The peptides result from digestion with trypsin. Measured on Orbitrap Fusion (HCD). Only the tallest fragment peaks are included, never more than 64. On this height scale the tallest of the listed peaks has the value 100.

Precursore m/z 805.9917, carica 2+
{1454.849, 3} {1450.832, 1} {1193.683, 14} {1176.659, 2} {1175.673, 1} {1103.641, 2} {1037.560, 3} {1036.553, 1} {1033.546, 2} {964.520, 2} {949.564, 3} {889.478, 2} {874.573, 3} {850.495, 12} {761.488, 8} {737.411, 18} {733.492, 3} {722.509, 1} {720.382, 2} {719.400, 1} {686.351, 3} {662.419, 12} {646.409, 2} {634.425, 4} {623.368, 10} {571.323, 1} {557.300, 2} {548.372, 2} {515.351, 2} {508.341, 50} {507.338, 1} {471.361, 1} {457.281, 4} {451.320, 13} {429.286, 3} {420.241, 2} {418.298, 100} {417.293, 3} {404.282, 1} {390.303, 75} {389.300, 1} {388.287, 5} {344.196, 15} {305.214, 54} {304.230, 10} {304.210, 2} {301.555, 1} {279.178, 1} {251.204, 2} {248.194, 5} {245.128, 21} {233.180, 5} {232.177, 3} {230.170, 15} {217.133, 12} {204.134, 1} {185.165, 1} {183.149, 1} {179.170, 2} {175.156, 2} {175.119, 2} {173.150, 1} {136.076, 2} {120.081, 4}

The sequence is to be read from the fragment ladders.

Precursor at m/z 805.9917 and 2+, hence neutral mass 1609.969 Da.

y ladder (C-terminus first), start = water + proton (19.018):
y1 451.320: +432.302 = K(+304.21)
y2 508.341: +57.021 = G
y3 623.368: +115.027 = D
y4 737.411: +114.043 = N
y5 850.495: +113.084 = L/I
y6 949.564: +99.069 = V
y8 1193.683: +244.119 = perhaps F + P, or L/I + M (order unknown)
Interval from the last y ion to the full peptide (MH+): 417.29 = L/I with the terminal +304.21

Series: b; read from: N-terminus; start: a proton (1.007):
b1 418.298: +417.291 = L/I with the terminal +304.21
b2 515.351: +97.053 = P
b3 662.419: +147.068 = F
b4 761.488: +99.069 = V
b5 874.573: +113.085 = L/I
b7 1103.641: +229.068 = perhaps D + N (order unknown)
How far from the last b ion to MH+ minus water? 489.32 = perhaps G + K(+304.21) (order unknown)

[+304.2071]-LPFVINDGK[+304.2071], calculated mass 1609.969 Da, is the peptide that was matched. Caveat: nothing in these steps tells L from I.

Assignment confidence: 0.99
What each peak is: b1 at 418.298 | a1 at 390.303 | whole tag at 305.214 | y2 at 508.341 | PF internal at 245.128 | y4 at 737.411 | PFV internal at 344.196 | y8 at 1193.683 | y1 at 451.320 | PF-CO internal at 217.133 | b3 at 662.419 | y5 at 850.495 | y3 at 623.368 | b4 at 761.488 | a3 at 634.425 | immonium F at 120.081 | PFVI internal at 457.281 | PFVIND internal at 686.351 | y6 at 949.564 | b5 at 874.573 | a4 at 733.492 | b7 at 1103.641 | y4-NH3 at 720.382 | y8-NH3 at 1176.659 | b2 at 515.351 | y4-H2O at 719.400 | PFVIN internal at 571.323 | y8-H2O at 1175.673